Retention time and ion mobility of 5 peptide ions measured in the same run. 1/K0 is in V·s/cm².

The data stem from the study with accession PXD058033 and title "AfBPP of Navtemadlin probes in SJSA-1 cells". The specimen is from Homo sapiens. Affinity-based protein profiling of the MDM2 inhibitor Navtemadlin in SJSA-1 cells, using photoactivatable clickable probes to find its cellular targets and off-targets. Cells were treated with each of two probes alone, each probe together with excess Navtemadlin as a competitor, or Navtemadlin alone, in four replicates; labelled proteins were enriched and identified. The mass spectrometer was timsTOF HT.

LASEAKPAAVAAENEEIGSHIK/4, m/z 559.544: 8.3 min, 1/K0 0.939
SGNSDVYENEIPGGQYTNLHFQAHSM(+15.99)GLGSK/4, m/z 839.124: 12.4 min, 1/K0 1.093
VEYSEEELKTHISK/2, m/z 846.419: 7.2 min, 1/K0 1.127
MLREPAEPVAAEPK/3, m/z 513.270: 7.3 min, 1/K0 0.920
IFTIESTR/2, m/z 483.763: 8.6 min, 1/K0 0.865